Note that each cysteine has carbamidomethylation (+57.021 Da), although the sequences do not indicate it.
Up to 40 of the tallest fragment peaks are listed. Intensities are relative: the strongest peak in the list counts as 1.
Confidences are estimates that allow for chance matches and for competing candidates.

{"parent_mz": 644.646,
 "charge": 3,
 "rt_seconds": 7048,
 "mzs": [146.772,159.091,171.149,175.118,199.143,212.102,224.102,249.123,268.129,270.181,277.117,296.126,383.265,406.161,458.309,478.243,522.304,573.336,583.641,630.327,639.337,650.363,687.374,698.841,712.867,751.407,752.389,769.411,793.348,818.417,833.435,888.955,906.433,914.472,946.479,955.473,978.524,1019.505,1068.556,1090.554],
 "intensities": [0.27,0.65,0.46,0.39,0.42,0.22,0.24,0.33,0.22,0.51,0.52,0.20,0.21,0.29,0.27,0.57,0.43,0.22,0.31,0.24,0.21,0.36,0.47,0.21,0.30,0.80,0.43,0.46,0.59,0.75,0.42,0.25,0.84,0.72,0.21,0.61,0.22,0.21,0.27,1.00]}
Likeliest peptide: FEELPDTWYTQFISR
Estimated confidence: almost certain
Mods: none
Theoretical neutral mass: 1930.9101 Da
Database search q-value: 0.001
Measured neutral mass: 1930.916 Da
Matched peaks: imm W = 159.091 | y(1) = 175.118 | a(2) = 249.123 | b(2) = 277.117 | b(3) = 406.161 | y(4) = 522.304 | y(5) = 650.363 | y(6) = 751.407 | y(7) = 914.472

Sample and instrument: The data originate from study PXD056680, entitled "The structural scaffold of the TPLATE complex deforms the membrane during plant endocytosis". The sample was obtained from Arabidopsis thaliana. Proteolysis: trypsin.